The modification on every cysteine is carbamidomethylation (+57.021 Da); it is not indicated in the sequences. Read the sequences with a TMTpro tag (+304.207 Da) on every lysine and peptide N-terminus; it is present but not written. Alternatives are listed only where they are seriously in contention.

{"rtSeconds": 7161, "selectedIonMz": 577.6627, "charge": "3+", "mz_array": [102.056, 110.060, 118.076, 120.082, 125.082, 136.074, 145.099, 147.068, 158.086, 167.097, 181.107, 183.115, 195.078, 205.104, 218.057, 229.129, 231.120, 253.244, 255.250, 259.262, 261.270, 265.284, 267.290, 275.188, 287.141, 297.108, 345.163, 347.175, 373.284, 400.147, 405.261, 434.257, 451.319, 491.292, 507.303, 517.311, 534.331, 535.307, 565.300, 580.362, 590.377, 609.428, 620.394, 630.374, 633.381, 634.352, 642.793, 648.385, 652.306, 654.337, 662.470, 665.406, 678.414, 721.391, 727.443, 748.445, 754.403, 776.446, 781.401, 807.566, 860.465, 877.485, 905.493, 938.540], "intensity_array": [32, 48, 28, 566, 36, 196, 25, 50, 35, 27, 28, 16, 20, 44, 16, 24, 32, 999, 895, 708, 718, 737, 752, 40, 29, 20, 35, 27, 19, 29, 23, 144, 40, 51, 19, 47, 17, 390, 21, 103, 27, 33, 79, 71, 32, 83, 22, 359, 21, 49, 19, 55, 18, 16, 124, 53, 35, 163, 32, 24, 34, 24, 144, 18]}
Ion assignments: 451.319 y1, 580.362 y2, 727.443 y3, 434.257 b1, 535.307 b2, 648.385 b3, 776.446 b4, 905.493 b5, 630.374 b3-H2O, 507.303 a2, 620.394 a3, 102.056 Imm-E, 120.082 Imm-F
Interpretation: ETLQEVFEK (0.99)
Modified residues: only the fixed ones
Cleavages seen: 8 of 8
Protein: Nucleolin (Ncl, A0A8C2QPD9)
Peptide ends: one end was not made by the enzyme
Residues whose order the peaks leave open: none

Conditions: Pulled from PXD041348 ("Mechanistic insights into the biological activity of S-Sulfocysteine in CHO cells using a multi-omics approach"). The sample was prepared from Cricetulus griseus. Sample details: run type: fraction series; strain: CHO-K1 GS; material: cells; extract: tryptic peptides, high pH reversed-phase fraction; fraction: fraction 2. Proteolytic enzyme: trypsin. Instrument: timsTOF Pro.